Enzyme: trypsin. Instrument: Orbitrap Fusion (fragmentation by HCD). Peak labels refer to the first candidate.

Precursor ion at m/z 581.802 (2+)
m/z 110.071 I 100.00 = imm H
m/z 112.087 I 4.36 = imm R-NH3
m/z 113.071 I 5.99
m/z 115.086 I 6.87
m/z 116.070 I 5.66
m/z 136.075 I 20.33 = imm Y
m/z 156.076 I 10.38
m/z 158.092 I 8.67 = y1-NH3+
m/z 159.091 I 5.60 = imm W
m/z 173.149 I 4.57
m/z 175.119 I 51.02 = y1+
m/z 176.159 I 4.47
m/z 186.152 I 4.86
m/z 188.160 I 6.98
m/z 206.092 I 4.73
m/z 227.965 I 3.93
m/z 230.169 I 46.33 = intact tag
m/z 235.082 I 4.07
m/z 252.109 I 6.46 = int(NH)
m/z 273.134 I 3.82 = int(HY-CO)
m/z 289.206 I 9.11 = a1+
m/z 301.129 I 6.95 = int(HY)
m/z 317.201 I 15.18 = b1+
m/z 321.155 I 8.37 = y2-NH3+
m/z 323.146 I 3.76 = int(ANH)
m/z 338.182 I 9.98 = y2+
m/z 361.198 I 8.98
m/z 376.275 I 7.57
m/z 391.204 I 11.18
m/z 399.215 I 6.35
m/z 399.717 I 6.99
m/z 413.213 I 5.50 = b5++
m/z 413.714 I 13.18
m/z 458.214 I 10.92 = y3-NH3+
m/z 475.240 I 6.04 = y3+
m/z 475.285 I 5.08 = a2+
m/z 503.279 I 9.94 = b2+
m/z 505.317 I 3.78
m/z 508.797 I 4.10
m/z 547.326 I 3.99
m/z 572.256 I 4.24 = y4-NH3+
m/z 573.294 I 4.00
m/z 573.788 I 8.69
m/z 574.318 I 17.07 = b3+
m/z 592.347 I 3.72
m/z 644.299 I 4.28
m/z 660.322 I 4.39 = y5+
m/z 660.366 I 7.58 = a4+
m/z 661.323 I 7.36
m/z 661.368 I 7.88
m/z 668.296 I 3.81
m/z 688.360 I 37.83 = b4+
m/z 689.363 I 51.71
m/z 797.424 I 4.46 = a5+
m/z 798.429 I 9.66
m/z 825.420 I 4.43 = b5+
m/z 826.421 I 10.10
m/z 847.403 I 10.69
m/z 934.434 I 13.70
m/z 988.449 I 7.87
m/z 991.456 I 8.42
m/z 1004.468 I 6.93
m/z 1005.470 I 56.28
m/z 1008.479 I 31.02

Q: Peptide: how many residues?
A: It contains 7 residues.

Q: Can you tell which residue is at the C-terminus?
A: It is arginine (R).

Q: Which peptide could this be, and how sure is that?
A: (+229.16)-SWANHYR [near certain]

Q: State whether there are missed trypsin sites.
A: Count: 0.

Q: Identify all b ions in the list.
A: b1, b2, b3, b4 and b5.

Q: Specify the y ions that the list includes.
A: y1, y2, y3 and y5.

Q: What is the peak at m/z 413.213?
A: m/z 413.213 is labelled b5++, which refers to the first 5 residues (SWANH), charge 2+.